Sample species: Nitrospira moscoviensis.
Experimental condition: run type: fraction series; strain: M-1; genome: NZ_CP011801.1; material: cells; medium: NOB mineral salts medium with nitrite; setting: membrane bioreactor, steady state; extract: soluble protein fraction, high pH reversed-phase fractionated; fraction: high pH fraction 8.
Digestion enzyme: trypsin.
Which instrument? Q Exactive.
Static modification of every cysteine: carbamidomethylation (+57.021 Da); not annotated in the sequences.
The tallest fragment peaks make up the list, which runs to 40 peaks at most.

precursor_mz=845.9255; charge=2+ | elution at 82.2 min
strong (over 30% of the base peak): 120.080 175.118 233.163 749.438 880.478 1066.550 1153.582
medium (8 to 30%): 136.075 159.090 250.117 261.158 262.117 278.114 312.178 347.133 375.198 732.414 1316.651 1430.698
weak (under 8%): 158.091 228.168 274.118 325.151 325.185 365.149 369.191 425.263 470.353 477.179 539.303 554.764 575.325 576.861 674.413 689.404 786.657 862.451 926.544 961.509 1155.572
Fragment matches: imm(F) = 120.08; imm(Y) = 136.08; y1-NH3 = 158.09; imm(W) = 159.09; y1 = 175.12; a2 = 233.16; int NY-CO = 250.12; b2 = 261.16; int FN = 262.12; int SW = 274.12; int NY = 278.11; y2 = 312.18; int PLN = 325.19; b3 = 375.20; y3 = 425.26; y4 = 539.30; int PLNLH = 575.33; y6-NH3 = 732.41; y6 = 749.44; y7 = 880.48; y8 = 1066.55; y9 = 1153.58; y10 = 1316.65; y11 = 1430.70
Candidate sequences:
1. IFNYSWMPLNLHR (0.99)
PTMs: none | Elemental formula: C80H115N21O18S | Precursor error: -5.0 ppm | Share of listed intensity explained: 86% | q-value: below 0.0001 | From protein: Uncharacterized protein (NITMOv2_0732, A0A0K2G884) | Neutral mass: 1689.836 Da